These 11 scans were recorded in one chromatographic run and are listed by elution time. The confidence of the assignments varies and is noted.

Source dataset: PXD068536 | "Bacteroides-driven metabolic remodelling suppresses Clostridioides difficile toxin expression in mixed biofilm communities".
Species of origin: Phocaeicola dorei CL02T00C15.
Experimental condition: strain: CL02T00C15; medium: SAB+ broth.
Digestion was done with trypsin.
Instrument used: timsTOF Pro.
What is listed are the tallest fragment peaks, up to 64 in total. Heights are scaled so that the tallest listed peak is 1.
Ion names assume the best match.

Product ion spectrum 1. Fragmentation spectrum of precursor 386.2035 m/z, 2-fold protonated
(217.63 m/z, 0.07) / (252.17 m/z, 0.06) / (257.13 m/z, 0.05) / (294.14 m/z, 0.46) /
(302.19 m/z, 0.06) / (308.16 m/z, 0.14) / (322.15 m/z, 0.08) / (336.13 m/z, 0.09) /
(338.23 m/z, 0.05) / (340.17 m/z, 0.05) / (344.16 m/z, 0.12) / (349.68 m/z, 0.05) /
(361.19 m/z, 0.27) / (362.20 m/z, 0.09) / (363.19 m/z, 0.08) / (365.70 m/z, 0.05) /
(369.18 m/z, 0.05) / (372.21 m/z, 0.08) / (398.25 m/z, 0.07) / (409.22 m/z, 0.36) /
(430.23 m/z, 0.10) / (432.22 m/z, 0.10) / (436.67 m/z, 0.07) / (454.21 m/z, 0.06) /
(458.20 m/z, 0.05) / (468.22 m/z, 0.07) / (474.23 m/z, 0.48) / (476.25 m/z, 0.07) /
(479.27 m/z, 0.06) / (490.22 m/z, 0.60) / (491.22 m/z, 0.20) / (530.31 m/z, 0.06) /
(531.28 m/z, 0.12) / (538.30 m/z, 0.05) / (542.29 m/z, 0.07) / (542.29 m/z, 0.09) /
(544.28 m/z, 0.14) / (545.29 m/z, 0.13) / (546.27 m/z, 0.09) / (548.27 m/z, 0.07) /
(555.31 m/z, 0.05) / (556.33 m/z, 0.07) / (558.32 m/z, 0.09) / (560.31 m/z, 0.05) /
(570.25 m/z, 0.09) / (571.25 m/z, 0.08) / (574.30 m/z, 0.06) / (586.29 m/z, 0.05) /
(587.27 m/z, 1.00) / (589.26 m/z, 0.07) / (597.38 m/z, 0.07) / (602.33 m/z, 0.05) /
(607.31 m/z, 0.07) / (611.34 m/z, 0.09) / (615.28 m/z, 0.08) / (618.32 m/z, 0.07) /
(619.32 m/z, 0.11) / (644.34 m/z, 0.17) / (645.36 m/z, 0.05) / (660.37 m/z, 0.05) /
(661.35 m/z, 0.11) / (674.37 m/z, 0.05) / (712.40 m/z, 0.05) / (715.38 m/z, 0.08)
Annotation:
- y_5, 587.27
- y_4, 490.22
- y_5++, 294.14
- y_3, 361.19
- y_3-NH3, 344.16
- y_5-NH3, 570.25
ID: ALPEGER
Est. probability: 80%
Measured neutral mass: 770.392 Da

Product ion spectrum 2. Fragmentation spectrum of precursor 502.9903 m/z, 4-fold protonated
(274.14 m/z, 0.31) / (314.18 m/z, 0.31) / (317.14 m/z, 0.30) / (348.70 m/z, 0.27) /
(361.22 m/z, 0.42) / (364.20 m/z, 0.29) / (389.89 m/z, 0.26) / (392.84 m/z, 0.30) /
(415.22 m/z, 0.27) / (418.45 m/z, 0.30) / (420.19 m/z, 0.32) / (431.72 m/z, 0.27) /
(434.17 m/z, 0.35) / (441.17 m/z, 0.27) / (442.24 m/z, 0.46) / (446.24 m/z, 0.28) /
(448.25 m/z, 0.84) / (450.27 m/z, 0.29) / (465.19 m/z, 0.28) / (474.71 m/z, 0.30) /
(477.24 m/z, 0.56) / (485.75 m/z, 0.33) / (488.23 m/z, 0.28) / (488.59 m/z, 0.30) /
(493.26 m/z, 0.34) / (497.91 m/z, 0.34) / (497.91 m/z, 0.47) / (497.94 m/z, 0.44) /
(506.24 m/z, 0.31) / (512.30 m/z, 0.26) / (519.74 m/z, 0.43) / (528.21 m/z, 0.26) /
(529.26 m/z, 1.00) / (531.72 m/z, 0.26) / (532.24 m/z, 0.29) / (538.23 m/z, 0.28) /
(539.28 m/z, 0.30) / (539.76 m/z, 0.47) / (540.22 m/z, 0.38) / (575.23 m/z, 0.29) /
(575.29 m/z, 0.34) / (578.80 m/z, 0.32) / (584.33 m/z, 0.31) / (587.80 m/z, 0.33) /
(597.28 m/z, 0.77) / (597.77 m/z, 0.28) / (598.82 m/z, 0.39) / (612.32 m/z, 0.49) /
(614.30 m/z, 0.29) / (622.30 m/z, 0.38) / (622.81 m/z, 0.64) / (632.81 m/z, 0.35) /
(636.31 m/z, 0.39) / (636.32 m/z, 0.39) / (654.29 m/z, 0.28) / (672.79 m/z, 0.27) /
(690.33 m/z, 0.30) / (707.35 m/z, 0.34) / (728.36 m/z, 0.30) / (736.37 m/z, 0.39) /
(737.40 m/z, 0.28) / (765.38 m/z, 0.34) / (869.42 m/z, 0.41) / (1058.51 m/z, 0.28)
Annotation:
- y_9++, 529.26
- y_7, 869.42
- y_11++, 622.30
- y_8++, 485.75
- y_10++, 578.80
- b_6-CH4SO, 539.28
- y_4-H2O, 512.30
ID: AM(+15.99)GVEVYSVSTDSHFVHK
Est. probability: 90%
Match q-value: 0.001
From protein: Alkyl hydroperoxide reductase C (ahpC, A0A076IYD0)
Position in protein: 64-81
Measured neutral mass: 2007.932 Da

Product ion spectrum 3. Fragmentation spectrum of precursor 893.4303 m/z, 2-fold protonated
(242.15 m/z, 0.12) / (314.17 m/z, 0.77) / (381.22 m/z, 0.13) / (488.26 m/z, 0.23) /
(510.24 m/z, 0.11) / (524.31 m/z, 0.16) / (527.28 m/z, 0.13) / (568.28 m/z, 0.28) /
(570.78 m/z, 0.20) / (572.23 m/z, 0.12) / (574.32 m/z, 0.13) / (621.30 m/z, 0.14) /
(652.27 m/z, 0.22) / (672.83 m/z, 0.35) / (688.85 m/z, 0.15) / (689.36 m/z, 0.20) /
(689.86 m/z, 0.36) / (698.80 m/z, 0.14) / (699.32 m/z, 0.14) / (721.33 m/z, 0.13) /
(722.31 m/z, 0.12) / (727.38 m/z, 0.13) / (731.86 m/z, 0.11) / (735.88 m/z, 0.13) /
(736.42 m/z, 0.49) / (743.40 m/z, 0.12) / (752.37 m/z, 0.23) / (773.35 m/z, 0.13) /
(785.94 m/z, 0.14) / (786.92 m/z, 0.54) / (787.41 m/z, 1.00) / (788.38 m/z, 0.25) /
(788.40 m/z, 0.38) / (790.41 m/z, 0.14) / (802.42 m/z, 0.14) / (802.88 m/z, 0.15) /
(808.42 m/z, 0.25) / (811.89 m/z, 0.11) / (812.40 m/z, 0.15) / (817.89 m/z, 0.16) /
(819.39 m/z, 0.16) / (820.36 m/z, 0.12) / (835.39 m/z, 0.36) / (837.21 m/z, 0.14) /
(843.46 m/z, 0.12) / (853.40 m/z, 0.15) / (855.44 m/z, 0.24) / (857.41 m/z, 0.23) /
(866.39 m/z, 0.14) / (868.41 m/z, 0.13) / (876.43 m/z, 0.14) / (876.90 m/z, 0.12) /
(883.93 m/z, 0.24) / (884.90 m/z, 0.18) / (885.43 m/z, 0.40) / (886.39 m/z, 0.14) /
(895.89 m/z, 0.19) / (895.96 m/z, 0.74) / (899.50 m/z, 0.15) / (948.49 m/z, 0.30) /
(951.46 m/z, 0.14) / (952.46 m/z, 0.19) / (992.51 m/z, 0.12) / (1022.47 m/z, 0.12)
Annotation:
- y_7, 835.39
- y_8, 948.49
- b_5, 652.27
- p-NH3++, 884.90
- y_14-H2O++, 802.88
- b_8, 951.46
- y_6-NH3, 721.33
- y_3, 381.22
- b_14++, 820.36
- y_14++, 811.89
ID: YPNYNSVIPQDNPHK
Est. probability: 90%
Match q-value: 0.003
Measured neutral mass: 1784.846 Da

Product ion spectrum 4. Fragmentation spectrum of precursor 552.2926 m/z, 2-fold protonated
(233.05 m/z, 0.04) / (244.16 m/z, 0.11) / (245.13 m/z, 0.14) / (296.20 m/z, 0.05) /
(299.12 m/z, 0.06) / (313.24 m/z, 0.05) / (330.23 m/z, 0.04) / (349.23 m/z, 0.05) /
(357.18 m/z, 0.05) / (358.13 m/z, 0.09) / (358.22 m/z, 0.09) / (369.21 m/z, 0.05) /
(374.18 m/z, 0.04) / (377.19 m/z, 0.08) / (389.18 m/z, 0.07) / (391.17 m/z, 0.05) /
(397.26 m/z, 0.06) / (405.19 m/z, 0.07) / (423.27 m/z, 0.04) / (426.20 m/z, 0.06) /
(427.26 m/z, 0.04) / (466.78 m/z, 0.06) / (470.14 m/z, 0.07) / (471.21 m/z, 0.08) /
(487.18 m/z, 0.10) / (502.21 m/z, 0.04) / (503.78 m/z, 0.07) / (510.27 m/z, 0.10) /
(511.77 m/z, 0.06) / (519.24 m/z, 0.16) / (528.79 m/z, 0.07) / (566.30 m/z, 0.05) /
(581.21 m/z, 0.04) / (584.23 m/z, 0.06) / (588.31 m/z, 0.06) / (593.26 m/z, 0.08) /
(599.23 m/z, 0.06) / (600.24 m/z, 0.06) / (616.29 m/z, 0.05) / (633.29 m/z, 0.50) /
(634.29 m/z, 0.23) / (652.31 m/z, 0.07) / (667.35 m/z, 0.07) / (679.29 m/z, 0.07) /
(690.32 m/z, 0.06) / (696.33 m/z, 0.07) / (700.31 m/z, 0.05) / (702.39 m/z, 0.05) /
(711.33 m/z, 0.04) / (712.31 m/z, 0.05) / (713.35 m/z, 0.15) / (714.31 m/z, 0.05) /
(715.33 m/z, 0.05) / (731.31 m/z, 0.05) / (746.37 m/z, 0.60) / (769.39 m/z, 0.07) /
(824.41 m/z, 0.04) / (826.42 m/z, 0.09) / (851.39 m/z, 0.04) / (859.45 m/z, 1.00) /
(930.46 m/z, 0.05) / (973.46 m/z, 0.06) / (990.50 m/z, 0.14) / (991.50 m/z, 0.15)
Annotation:
- y_7, 859.45
- y_6, 746.37
- y_5, 633.29
- y_4, 519.24
- y_8 isotope, 991.50
- y_8, 990.50
- b_2, 245.13
- NNEE internal, 487.18
- NNE internal, 358.13
- b_3, 358.22
- y_3, 405.19
- y_8-NH3, 973.46
- y_4-NH3, 502.21
- a_3, 330.23
ID: IMLLNNEEK
Est. probability: 99%
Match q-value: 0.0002
From protein: Trigger factor (tig, A0A5C6KD54)
Position in protein: 329-337
Measured neutral mass: 1102.571 Da

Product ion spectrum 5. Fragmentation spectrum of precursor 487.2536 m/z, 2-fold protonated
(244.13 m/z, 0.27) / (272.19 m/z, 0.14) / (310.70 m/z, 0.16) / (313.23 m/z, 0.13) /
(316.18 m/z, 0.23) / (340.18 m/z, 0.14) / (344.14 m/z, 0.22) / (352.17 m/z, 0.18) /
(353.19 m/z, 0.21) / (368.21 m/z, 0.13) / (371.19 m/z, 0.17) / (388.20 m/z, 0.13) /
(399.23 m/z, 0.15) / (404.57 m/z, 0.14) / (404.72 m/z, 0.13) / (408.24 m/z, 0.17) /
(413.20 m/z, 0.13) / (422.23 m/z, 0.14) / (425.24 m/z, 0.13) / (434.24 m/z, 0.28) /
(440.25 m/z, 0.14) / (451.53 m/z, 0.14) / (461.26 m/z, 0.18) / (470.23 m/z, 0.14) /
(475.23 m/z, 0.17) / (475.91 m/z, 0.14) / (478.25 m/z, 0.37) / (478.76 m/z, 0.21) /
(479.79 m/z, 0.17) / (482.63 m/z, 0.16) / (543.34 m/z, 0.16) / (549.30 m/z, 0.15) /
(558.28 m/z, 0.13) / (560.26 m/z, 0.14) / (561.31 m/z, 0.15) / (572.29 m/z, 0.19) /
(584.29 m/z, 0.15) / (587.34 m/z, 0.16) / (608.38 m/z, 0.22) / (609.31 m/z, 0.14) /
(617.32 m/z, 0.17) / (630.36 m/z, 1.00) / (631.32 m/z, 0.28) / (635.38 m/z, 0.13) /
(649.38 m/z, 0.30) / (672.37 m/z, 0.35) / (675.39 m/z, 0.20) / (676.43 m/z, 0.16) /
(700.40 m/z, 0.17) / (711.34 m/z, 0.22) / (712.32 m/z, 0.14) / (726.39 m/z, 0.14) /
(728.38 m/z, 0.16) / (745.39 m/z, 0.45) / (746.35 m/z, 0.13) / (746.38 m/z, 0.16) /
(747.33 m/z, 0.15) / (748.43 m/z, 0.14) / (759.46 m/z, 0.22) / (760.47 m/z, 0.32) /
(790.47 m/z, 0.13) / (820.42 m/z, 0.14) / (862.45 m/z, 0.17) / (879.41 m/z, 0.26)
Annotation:
- y_5, 630.36
- y_6, 745.39
- p-H2O++, 478.25
- y_3, 434.24
- b_3, 344.14
ID: DLDPVTWK
Est. probability: 85%
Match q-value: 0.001
From protein: Alpha-glucan family phosphorylase (glgP, A0A076ISK5)
Position in protein: 50-57
Measured neutral mass: 972.493 Da

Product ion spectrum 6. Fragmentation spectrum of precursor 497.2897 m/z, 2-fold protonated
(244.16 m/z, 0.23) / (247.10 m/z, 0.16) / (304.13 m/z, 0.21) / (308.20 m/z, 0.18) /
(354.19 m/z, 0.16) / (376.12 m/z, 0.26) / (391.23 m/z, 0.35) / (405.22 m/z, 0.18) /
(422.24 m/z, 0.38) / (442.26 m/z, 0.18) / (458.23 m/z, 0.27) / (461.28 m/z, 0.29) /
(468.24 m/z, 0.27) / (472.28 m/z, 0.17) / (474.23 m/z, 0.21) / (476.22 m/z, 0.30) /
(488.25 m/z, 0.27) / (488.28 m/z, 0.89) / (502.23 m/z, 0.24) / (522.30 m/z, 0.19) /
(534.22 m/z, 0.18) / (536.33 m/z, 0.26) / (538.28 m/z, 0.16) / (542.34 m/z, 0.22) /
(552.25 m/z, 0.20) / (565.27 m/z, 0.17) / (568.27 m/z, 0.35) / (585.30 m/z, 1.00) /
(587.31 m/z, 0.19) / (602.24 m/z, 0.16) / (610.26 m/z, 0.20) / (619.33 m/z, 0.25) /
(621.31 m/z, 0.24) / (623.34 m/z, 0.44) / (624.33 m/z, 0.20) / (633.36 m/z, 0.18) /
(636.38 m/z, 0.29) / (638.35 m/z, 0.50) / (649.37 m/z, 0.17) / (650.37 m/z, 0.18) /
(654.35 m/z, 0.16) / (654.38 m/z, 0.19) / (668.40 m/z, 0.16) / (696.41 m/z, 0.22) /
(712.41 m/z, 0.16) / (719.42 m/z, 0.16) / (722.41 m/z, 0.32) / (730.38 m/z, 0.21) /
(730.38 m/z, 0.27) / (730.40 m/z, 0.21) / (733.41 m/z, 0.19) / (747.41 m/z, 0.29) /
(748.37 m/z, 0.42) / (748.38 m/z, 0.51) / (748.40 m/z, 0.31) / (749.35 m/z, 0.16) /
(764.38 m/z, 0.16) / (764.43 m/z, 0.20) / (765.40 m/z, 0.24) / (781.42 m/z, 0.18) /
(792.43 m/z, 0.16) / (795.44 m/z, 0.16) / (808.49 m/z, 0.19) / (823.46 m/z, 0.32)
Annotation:
- p-H2O++, 488.28
- y_5, 623.34
- y_7, 823.46
- y_6, 722.41
- a_3, 244.16
- y_4, 522.30
- b_5, 472.28
ID: GLTVTFIDK
Est. probability: 90%
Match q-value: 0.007
Measured neutral mass: 992.565 Da

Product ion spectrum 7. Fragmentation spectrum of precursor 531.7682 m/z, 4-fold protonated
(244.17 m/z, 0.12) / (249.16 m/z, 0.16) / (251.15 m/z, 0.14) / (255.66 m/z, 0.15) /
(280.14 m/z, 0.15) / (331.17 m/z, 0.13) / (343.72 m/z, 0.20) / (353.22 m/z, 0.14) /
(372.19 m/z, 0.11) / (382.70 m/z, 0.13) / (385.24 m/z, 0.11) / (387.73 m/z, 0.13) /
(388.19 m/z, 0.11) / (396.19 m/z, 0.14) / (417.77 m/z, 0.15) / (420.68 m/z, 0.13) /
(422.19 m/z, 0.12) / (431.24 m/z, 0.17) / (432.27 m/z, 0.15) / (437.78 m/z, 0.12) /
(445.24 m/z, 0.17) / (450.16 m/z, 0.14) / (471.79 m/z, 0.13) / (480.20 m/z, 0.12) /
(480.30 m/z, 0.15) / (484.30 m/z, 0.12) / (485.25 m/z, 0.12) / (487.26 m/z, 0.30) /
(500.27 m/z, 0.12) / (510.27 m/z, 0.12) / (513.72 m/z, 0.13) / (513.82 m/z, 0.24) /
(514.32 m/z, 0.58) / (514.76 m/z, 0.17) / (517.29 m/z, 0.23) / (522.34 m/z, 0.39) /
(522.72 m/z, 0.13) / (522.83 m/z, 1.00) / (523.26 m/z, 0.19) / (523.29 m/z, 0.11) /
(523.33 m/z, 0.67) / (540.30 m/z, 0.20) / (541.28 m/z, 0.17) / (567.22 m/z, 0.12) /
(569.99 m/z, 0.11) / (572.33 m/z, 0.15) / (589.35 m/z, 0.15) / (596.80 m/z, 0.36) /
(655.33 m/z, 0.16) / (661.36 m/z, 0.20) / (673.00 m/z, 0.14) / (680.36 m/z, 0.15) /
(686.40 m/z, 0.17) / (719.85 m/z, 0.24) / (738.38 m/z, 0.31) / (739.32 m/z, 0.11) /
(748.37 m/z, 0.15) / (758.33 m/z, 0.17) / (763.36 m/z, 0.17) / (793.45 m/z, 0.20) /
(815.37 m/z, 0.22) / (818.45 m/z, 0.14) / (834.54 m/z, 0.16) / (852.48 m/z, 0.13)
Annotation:
- y_10++, 596.80
- b_4, 487.26
- y_5, 517.29
- y_7, 793.45
- y_6, 680.36
- y_5-NH3, 500.27
ID: TKEQLSMNDFHLYAVEAK
Est. probability: 90%
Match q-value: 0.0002
Measured neutral mass: 2123.044 Da

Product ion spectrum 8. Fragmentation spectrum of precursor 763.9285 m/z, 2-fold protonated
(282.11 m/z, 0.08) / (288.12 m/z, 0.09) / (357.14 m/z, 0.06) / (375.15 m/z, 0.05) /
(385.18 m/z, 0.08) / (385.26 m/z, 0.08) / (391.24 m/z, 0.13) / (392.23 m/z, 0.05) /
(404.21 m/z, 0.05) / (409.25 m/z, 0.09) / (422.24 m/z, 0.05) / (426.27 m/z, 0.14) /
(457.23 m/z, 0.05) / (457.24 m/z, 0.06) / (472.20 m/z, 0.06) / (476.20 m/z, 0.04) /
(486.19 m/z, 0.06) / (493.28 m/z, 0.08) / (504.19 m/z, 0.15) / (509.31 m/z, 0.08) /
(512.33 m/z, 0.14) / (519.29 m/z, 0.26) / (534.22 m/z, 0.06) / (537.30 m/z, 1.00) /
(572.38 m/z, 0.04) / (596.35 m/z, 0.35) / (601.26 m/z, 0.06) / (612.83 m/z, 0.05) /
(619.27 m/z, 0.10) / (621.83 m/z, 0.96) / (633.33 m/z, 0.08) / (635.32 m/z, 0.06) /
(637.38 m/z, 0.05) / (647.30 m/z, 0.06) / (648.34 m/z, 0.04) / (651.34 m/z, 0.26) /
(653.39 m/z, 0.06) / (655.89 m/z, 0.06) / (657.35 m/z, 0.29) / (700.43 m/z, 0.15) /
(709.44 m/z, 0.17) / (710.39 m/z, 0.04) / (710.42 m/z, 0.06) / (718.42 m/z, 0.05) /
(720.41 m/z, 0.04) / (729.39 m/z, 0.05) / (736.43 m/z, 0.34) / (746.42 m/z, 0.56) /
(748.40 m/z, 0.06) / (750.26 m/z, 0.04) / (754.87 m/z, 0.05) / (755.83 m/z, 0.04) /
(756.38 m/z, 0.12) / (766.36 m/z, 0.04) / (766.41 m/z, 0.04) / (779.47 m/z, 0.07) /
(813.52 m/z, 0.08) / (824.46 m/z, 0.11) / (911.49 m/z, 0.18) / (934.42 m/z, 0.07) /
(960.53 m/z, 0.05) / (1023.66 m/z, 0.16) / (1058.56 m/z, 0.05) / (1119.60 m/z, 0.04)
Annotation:
- y_12-H2O++, 596.35
- y_10, 1023.66
- y_7, 700.43
- b_5, 504.19
- y_10++, 512.33
- y_8, 813.52
- b_4-H2O, 357.14
- y_13++, 655.89
- b_5-H2O, 486.19
- b_4, 375.15
- y_5, 572.38
- a_5, 476.20
ID: DTTGEPIIGANVIVK
Est. probability: 90%
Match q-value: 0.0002
Measured neutral mass: 1525.842 Da

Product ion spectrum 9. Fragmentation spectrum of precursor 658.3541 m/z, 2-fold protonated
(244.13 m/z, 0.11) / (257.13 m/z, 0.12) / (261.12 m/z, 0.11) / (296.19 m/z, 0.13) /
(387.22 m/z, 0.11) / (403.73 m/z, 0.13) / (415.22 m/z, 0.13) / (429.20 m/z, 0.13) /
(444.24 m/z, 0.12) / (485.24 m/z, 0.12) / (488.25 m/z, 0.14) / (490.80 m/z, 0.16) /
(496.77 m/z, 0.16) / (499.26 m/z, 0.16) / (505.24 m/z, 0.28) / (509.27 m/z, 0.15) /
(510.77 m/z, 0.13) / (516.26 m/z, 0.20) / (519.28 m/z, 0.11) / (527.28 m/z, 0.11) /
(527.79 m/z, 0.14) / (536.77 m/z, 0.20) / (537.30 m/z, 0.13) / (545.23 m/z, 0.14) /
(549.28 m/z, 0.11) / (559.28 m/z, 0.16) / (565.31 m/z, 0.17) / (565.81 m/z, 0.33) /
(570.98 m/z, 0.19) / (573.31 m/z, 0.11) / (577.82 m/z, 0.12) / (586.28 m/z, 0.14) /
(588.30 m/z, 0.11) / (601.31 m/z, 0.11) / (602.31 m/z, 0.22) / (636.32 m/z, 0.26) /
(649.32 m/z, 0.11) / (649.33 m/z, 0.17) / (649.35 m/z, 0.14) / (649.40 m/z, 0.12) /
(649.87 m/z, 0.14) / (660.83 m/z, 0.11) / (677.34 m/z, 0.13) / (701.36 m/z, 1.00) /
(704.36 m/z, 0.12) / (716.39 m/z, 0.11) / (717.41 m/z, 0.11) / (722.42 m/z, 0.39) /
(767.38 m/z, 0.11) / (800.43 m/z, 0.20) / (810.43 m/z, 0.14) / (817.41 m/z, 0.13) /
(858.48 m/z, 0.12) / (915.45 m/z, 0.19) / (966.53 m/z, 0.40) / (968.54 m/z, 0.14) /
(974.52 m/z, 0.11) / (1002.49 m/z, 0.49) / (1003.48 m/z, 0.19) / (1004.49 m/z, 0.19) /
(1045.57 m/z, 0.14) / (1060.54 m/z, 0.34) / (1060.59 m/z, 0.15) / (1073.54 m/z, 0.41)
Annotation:
- y_6, 701.36
- y_9, 1002.49
- y_4, 505.24
- y_7, 800.43
- b_5, 516.26
- y_8, 915.45
- p-H2O++, 649.35
- LSDV internal, 415.22
- b_3-H2O, 296.19
- y_10-H2O++, 549.28
ID: VTLSDVPVDGWK
Est. probability: 90%
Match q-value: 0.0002
Measured neutral mass: 1314.694 Da

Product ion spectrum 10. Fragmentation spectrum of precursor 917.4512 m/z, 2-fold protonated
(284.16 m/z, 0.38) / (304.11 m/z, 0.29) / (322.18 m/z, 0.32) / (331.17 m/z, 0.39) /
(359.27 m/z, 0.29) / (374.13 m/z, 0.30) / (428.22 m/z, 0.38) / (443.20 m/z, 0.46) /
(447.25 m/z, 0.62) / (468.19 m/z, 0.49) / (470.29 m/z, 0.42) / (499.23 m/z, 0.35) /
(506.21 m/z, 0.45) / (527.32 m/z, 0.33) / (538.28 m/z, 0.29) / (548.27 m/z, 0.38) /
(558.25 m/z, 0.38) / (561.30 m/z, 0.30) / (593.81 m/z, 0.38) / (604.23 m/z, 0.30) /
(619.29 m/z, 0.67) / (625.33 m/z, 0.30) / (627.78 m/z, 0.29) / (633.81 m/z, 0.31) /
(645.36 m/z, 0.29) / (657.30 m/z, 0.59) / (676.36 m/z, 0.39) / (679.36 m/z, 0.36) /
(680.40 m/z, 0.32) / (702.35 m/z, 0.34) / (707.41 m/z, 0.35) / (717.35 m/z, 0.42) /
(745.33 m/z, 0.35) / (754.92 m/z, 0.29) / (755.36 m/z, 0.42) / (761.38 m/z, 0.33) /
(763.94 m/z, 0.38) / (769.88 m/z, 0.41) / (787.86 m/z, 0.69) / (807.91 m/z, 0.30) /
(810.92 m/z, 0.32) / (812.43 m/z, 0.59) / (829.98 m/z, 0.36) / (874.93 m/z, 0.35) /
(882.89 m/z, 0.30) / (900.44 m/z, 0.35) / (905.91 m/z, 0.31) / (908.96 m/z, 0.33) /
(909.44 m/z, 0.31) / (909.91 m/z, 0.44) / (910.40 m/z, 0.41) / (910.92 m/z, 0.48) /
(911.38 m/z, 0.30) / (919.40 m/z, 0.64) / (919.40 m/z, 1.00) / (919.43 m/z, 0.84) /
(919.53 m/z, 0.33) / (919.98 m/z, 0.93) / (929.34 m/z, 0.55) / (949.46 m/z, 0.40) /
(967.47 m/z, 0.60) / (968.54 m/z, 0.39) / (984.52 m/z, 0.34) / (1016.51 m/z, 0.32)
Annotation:
- y_8, 967.47
- y_8-H2O, 949.46
- b_6-H2O, 702.35
- y_6-H2O, 761.38
ID: FLEQTTFTSQEDFIK
Est. probability: 60%
Measured neutral mass: 1832.888 Da

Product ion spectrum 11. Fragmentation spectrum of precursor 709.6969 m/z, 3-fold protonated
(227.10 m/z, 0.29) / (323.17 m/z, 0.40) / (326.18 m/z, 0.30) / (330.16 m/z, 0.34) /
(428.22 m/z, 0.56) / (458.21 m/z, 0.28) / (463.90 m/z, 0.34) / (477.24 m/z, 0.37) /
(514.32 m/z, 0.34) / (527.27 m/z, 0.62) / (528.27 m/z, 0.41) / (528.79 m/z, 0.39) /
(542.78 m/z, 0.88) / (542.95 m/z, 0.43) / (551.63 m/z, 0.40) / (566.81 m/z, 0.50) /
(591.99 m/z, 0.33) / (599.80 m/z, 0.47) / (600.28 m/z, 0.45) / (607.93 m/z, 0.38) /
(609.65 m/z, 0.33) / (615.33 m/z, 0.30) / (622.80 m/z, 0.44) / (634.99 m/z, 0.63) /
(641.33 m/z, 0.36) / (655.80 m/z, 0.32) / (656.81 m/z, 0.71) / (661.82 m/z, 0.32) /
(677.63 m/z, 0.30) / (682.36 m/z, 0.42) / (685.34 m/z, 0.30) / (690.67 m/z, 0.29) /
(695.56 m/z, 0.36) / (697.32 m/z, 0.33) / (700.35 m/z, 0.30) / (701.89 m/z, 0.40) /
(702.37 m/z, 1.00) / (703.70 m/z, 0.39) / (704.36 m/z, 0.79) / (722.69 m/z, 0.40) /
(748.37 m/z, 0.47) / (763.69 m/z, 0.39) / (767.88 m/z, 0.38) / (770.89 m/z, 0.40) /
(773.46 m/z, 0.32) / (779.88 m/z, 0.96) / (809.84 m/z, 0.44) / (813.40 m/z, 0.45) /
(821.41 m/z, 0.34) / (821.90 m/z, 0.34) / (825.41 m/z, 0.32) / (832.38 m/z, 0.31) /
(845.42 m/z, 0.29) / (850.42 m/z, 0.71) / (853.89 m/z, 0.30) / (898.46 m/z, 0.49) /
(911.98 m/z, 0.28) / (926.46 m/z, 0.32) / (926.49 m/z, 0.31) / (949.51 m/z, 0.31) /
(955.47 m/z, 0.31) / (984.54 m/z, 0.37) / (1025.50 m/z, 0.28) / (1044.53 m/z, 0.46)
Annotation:
- y_7, 702.37
- b_13-H2O++, 704.36
- b_12++, 656.81
- b_17++, 898.46
- b_11++, 599.80
- y_10, 1044.53
- p-H2O+++, 703.70
- y_7-NH3, 685.34
ID: HKEQGGGYLLDNILDAAGQK
Est. probability: 90%
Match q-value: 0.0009
From protein: 6-phosphogluconate dehydrogenase, decarboxylating (gnd, A0A4R4GHJ3)
Position in protein: 247-266
Measured neutral mass: 2126.069 Da